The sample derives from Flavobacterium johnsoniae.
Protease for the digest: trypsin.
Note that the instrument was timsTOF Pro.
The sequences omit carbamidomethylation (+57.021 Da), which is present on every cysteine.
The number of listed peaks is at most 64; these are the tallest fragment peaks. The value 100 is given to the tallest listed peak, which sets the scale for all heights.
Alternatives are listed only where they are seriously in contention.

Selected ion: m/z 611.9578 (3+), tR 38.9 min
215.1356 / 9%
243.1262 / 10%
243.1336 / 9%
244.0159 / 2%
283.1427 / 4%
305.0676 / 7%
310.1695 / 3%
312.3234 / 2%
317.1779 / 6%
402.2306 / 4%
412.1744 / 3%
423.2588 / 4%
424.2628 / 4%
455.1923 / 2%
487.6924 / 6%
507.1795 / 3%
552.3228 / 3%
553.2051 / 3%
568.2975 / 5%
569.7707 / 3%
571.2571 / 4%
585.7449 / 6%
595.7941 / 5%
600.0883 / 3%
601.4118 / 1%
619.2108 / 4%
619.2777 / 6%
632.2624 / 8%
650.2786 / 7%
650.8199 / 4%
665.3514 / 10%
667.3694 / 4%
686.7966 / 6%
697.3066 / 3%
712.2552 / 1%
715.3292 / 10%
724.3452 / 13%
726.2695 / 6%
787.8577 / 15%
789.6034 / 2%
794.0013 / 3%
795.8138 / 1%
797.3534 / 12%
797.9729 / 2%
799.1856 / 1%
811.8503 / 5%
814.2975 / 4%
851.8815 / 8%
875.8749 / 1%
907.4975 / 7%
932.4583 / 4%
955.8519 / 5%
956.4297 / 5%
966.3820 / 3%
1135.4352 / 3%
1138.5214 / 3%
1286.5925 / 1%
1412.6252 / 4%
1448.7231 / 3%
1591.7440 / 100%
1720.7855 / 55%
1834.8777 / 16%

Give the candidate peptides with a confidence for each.
LEGSFYDDNKNQIYK (99%)

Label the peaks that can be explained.
215.1356 → a2
243.1336 → b2
423.2588 → y3
455.1923 → int. GSFY
650.8199 → y10++
665.3514 → y5
697.3066 → b6
715.3292 → y11-H2O++
724.3452 → y11++
787.8577 → y13-NH3++
851.8815 → y14-H2O++
907.4975 → y7
1591.7440 → y13
1720.7855 → y14

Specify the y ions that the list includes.
y3, y5, y7, y10, y11, y13 and y14.